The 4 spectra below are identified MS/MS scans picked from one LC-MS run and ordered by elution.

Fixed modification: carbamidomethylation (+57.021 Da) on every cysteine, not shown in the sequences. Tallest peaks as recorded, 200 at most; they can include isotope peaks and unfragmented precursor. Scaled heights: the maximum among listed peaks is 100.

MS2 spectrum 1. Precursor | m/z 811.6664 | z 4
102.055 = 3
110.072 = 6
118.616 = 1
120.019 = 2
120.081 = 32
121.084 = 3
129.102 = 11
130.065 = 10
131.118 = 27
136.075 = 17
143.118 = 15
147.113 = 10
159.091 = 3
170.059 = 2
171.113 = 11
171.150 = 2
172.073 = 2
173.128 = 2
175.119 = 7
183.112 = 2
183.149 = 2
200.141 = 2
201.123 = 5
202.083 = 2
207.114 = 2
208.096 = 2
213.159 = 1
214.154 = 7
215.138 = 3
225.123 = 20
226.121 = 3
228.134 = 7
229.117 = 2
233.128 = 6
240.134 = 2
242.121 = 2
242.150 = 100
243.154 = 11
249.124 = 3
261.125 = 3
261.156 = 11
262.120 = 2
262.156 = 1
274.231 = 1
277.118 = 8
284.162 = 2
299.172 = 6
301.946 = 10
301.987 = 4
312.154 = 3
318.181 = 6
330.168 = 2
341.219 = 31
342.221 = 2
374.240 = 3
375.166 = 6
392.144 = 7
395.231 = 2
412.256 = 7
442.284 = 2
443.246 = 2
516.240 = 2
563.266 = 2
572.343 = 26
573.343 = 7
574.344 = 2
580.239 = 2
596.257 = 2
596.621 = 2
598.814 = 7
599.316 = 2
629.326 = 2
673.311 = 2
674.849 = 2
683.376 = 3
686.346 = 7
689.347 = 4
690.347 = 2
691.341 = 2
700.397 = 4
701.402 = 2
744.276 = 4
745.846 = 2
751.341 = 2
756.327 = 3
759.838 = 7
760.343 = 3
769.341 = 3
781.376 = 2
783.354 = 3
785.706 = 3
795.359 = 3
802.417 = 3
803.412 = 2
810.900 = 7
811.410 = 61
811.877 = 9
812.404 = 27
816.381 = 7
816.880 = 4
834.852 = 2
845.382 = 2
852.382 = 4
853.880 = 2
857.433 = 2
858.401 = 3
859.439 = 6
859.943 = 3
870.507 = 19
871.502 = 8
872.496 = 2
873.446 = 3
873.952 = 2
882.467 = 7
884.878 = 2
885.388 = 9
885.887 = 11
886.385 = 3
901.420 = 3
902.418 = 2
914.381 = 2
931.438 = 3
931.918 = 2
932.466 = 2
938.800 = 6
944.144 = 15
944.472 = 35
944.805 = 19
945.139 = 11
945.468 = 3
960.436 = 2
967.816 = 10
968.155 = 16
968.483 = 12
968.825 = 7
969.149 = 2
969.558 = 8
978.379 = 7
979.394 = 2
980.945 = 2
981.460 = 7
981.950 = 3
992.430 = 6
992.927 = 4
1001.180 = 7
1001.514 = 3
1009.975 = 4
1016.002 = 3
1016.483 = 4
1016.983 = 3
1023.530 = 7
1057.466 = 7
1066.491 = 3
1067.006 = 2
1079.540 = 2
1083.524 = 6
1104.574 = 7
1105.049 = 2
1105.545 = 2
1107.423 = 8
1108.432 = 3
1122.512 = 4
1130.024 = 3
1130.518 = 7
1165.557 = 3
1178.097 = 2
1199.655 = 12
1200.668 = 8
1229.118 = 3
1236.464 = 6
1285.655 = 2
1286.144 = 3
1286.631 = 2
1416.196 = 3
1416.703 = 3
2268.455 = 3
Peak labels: [(102.055, "immonium E"), (110.072, "immonium H"), (120.081, "immonium F"), (121.084, "immonium F M+1"), (129.102, "y1-18"), (136.075, "immonium Y"), (143.118, "int VA-28"), (147.113, "y1"), (171.113, "int VA"), (200.141, "int QV-28"), (201.123, "int EV-28"), (214.154, "a2"), (215.138, "int IT"), (225.123, "b2-17"), (226.121, "int QP"), (228.134, "int QV"), (229.117, "int EV"), (233.128, "int PY-28"), (242.150, "b2"), (243.154, "b2 M+1"), (249.124, "int TF"), (261.125, "int PY"), (261.156, "y2"), (299.172, "int QVA"), (312.154, "int TEV-18"), (330.168, "int TEV"), (341.219, "b3"), (342.221, "b3 M+1"), (374.240, "y3"), (395.231, "b4-17"), (412.256, "b4"), (572.343, "y5"), (573.343, "y5 M+1"), (574.344, "y5 M+2"), (683.376, "y6-17"), (700.397, "y6"), (701.402, "y6 M+1"), (811.410, "precursor(4+)"), (870.507, "y8"), (944.472, "y24(3+)"), (944.805, "y24(3+) M+1"), (945.139, "y24(3+) M+2"), (945.468, "y24(3+) M+3"), (969.558, "y9"), (1001.180, "y26(3+)"), (1001.514, "y26(3+) M+1"), (1104.574, "y19(2+)"), (1178.097, "y20(2+)"), (1199.655, "y11"), (1200.668, "y11 M+1"), (1416.196, "y24(2+)"), (1416.703, "y24(2+) M+1")]
Match: LQVAPYN(deam)TFYSHLEEHITEVGIQPTINK picked at isotope +1
Probability: 85%
Alternative assignments: LQVAPYNTFYSHLEEHITEVGIQPTINK picked at isotope +2 5%
The 1 Da shift has two readings: isotope or deamidation.
Mods: deamidation on N7 | Stretches of unproven order: L1-Q2, P5-T8, Y10-I17, T18-E19, G21-I22, P24-T25

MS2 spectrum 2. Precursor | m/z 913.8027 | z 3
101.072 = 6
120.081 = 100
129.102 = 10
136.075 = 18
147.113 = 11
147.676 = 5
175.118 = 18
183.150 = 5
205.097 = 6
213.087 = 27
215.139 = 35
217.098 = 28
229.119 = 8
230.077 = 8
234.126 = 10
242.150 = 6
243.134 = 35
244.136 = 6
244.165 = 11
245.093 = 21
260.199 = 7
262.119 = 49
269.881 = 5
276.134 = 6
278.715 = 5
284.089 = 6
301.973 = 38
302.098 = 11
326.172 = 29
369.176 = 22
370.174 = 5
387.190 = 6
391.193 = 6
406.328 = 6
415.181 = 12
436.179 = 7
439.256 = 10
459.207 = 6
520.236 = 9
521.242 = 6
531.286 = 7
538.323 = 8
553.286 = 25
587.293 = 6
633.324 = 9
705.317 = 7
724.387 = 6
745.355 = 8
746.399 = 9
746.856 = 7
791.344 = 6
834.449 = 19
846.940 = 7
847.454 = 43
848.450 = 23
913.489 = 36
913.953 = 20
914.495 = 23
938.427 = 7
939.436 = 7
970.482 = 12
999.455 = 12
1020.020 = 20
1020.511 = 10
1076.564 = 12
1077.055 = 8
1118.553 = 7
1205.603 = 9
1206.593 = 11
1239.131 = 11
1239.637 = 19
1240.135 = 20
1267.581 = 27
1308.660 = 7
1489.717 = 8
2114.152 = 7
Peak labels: [(120.081, "immonium F"), (129.102, "y1-18"), (147.113, "y1"), (234.126, "a2"), (245.093, "b2-17"), (260.199, "y2"), (262.119, "b2"), (326.172, "int PDI"), (439.256, "int PDII"), (531.286, "y9(2+)"), (538.323, "int PDIIV"), (587.293, "b5"), (970.482, "y18(2+)"), (1020.020, "y19(2+)"), (1076.564, "y20(2+)"), (1118.553, "y10"), (1205.603, "y11"), (1239.131, "y23(2+)"), (1239.637, "y23(2+) M+1"), (1240.135, "y23(2+) M+2")]
Match: FNPDIIVLCHGGPISGPEEAEFVLK picked at isotope +1
Probability: 90%
Mods: only the fixed ones | Stretches of unproven order: F1-N2, P3-I5, L8-I14, P17-V23

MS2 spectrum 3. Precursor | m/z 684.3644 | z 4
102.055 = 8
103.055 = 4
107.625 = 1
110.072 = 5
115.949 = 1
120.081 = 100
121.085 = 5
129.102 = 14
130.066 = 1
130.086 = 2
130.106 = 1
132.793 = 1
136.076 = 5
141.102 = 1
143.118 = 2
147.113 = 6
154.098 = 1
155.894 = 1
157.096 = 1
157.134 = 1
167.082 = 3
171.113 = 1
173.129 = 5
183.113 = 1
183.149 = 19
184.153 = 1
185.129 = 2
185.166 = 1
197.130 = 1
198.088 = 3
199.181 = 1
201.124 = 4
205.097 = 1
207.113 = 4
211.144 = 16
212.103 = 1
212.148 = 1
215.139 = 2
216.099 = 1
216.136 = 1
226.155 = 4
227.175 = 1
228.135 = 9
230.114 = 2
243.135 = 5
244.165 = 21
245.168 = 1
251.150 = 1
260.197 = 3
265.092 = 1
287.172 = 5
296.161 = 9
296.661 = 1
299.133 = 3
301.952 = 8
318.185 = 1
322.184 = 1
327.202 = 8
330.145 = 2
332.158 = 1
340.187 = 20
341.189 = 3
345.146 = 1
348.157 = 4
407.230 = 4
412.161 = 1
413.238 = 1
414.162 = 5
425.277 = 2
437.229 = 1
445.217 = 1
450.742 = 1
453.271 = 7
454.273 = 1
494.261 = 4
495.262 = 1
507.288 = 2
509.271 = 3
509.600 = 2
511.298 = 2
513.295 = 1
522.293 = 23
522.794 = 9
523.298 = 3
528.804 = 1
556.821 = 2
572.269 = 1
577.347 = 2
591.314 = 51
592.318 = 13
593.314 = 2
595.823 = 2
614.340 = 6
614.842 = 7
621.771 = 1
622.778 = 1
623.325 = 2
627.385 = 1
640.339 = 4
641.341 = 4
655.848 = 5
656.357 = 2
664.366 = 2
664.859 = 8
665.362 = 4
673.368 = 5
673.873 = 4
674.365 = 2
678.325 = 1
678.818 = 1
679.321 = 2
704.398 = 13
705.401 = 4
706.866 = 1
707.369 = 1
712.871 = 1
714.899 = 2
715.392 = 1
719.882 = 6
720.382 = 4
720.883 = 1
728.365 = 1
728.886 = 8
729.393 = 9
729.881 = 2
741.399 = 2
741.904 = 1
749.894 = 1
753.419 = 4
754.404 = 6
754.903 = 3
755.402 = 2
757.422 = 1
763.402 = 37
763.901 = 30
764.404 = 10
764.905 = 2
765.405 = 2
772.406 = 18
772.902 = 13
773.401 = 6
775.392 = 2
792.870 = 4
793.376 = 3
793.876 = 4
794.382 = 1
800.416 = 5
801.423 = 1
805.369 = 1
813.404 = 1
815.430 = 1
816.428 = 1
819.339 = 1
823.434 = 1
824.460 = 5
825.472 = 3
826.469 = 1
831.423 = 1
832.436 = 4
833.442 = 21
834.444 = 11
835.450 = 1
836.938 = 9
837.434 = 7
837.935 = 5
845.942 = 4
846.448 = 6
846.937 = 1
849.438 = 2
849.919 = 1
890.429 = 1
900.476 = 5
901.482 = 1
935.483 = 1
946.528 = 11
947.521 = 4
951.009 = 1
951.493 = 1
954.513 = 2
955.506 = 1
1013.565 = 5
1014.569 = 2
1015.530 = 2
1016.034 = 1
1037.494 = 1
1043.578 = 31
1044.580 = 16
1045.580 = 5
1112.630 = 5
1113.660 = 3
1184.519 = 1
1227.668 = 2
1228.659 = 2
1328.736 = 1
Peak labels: [(102.055, "immonium E"), (110.072, "immonium H"), (120.081, "immonium F"), (121.085, "immonium F M+1"), (129.102, "y1-18"), (130.086, "y1-17"), (130.106, "y1-18 M+1"), (136.076, "immonium Y"), (147.113, "y1"), (183.149, "int PL-28"), (184.153, "int PL-28 M+1"), (198.088, "int QS-18"), (211.144, "int PL"), (212.103, "int TQ-18"), (212.148, "int PL M+1"), (215.139, "int LE-28"), (216.099, "int QS"), (226.155, "y2-18"), (228.135, "b2"), (230.114, "int TQ"), (243.135, "int LE"), (244.165, "y2"), (245.168, "y2 M+1"), (251.150, "int LH"), (296.161, "y5(2+)"), (296.661, "y5(2+) M+1"), (327.202, "b3"), (330.145, "int PSY-18"), (332.158, "int SFP"), (340.187, "int PLE"), (341.189, "int PLE M+1"), (348.157, "int PSY"), (407.230, "y3"), (437.229, "int LHW"), (450.742, "b7(2+)"), (453.271, "int PLEI"), (454.273, "int PLEI M+1"), (494.261, "y4"), (495.262, "y4 M+1"), (507.288, "b8(2+)"), (522.293, "y9(2+)"), (522.794, "y9(2+) M+1"), (523.298, "y9(2+) M+2"), (556.821, "b9(2+)"), (577.347, "b5"), (591.314, "y5"), (592.318, "y5 M+1"), (595.823, "y10(2+)"), (614.340, "b10(2+)"), (614.842, "b10(2+) M+1"), (655.848, "b11-18(2+)"), (664.859, "b11(2+)"), (665.362, "b11(2+) M+1"), (704.398, "y6"), (705.401, "y6 M+1"), (719.882, "b12-18(2+)"), (720.382, "b12-18(2+) M+1"), (720.883, "b12-18(2+) M+2"), (728.886, "b12(2+)"), (729.393, "b12(2+) M+1"), (763.402, "b13-18(2+)"), (763.901, "b13-18(2+) M+1"), (764.404, "b13-18(2+) M+2"), (764.905, "b13-18(2+) M+3"), (772.406, "b13(2+)"), (772.902, "b13(2+) M+1"), (773.401, "b13(2+) M+2"), (815.430, "y7-18"), (816.428, "y7-18 M+1"), (833.442, "y7"), (834.444, "y7 M+1"), (835.450, "y7 M+2"), (836.938, "b14-18(2+)"), (837.434, "b14-18(2+) M+1"), (837.935, "b14-18(2+) M+2"), (845.942, "b14(2+)"), (846.448, "b14(2+) M+1"), (900.476, "b7"), (901.482, "b7 M+1"), (946.528, "y8"), (951.009, "b16(2+)"), (1013.565, "b8"), (1014.569, "b8 M+1"), (1015.530, "b17(2+)"), (1016.034, "b17(2+) M+1"), (1043.578, "y9"), (1044.580, "y9 M+1"), (1045.580, "y9 M+2"), (1112.630, "b9"), (1227.668, "b10")]
Match: LNVLHWHIVDTQSFPLEIPSYPK picked at isotope +1
Probability: 99%
Mods: none | Stretches of unproven order: L1-N2, L4-H5, W6-H7

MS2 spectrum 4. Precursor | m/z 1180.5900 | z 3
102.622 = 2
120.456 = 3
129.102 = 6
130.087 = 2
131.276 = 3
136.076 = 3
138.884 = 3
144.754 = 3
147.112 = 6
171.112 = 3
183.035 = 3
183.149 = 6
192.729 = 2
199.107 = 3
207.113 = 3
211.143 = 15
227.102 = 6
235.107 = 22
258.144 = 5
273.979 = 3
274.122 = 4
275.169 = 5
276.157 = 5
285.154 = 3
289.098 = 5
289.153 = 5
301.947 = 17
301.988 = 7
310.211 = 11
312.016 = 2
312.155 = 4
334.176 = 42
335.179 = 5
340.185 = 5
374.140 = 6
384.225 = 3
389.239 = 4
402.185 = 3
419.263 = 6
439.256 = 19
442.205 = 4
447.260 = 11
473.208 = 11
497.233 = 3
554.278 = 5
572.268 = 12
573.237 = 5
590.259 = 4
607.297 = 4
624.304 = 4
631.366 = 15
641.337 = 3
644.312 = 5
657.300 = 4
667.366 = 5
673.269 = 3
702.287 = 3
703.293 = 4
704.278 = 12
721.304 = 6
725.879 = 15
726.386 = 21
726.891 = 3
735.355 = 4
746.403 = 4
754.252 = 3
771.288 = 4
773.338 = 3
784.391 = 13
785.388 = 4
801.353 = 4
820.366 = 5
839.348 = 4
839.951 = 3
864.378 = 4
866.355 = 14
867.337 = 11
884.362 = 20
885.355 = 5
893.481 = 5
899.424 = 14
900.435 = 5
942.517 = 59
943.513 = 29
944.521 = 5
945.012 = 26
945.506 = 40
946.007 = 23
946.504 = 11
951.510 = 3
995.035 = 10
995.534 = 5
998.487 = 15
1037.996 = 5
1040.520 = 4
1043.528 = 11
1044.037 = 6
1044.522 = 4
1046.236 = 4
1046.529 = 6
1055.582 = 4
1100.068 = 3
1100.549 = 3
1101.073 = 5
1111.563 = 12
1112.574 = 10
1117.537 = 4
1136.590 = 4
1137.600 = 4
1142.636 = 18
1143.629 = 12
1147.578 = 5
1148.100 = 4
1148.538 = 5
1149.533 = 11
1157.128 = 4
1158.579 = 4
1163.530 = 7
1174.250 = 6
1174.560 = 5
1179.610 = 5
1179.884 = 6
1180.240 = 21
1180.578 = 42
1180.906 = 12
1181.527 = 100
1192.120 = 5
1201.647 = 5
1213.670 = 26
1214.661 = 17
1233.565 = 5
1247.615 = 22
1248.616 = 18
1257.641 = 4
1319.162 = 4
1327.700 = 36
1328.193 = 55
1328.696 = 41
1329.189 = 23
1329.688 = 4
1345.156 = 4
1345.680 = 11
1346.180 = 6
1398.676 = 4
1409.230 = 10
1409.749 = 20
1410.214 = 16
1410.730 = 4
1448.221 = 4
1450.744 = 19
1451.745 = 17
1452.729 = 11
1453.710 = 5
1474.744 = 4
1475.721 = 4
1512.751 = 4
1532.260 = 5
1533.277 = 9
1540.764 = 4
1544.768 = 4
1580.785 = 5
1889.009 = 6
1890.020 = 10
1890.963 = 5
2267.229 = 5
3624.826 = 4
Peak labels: [(129.102, "y1-18"), (130.087, "y1-17"), (136.076, "immonium Y"), (147.112, "y1"), (171.112, "b2"), (258.144, "y2-18"), (276.157, "y2"), (310.211, "int LPV"), (312.155, "int PVD"), (389.239, "y3"), (573.237, "b6-17"), (590.259, "b6"), (631.366, "y5"), (657.300, "b7-64"), (667.366, "int PVDELI"), (703.293, "b7-18"), (704.278, "b7-17"), (721.304, "b7"), (746.403, "y6"), (820.366, "b8-64"), (866.355, "b8-18"), (867.337, "b8-17"), (884.362, "b8"), (893.481, "y16(2+)"), (942.517, "y8"), (943.513, "y8 M+1"), (944.521, "y8 M+2"), (1043.528, "y19(2+)"), (1044.037, "y19(2+) M+1"), (1055.582, "y9"), (1100.068, "y20(2+)"), (1142.636, "y10"), (1148.100, "y21-17(2+)"), (1158.579, "precursor-64(3+)"), (1174.250, "precursor-17(3+)"), (1192.120, "y22(2+)"), (1213.670, "y11"), (1233.565, "b24-17(2+)"), (1319.162, "y25-17(2+)"), (1327.700, "y25(2+)"), (1328.193, "y25(2+) M+1"), (1328.696, "y25(2+) M+2"), (1329.189, "y25(2+) M+3"), (1409.230, "y26(2+)"), (1474.744, "y27(2+)")]
Match: LGM(ox)GTNMYPSSALLGQDKDESIASLPVDELIEK picked at isotope +2
Probability: 90%
Mods: oxidation on M3 | Stretches of unproven order: L1-G2, M3-N6, P9-S11, A12-L13, G15-D17, K18-I22, P26-V27, E29-L30

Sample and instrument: The sample derives from Arabidopsis thaliana. Recorded for this sample: strain: Columbia-0; genotype: wild type. Protein digestion was performed with trypsin. Instrument: Q Exactive HF (fragmentation by HCD).